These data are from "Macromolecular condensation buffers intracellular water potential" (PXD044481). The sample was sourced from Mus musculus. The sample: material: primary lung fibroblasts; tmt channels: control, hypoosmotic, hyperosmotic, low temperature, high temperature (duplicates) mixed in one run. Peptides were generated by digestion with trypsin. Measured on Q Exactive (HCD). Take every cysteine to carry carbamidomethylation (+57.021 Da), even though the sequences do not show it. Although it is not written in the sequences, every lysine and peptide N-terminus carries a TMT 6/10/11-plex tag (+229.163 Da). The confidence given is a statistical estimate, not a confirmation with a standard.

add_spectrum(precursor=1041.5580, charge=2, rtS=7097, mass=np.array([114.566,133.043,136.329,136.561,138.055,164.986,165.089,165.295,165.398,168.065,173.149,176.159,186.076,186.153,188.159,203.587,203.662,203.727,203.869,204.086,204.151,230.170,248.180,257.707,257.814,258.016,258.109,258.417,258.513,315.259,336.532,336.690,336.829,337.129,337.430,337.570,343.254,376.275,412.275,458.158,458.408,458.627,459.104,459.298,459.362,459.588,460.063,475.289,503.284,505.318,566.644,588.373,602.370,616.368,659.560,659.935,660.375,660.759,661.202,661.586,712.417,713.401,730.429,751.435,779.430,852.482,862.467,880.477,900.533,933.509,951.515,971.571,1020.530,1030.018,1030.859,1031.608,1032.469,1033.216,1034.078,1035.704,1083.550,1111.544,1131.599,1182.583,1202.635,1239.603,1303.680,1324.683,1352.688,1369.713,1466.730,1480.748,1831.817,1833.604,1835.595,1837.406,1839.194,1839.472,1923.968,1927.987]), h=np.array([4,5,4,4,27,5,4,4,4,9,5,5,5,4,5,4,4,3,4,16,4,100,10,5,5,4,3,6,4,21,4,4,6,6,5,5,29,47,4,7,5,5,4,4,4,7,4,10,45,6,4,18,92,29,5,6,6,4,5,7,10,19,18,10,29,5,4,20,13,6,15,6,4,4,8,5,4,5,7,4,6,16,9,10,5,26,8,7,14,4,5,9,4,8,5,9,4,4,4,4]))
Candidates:
1) LCLYTACAGIQPEK [very strong]
Modifications: only the fixed ones
Molecular formula: C86[13C]8H154N20[15N]2O26S2
Theoretical neutral mass: 2081.1055 Da
Error: -2.0 ppm
Share of listed intensity explained: 64%
Bonds covered: 13 of 13
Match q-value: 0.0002
From protein: NAD-dependent malic enzyme, mitochondrial (Me2, Q99KE1)
Protein's organism: Mus musculus
Observed mass: 2081.101 Da
Order taken from the database: none
Peak assignments:
  376.275 y1
  505.318 y2
  602.370 y3
  730.429 y4
  900.533 y6
  971.571 y7
  1131.599 y8
  1202.635 y9
  1303.680 y10
  343.254 b1
  503.284 b2
  616.368 b3
  779.430 b4
  880.477 b5
  951.515 b6
  1111.544 b7
  1182.583 b8
  1239.603 b9
  1352.688 b10
  1480.748 b11
  712.417 y4-H2O
  713.401 y4-NH3
  862.467 b5-H2O
  933.509 b6-H2O
  315.259 a1
  475.289 a2
  588.373 a3
  751.435 a4
  852.482 a5
  1083.550 a7
  133.043 immonium C(cam)
  230.170 whole tag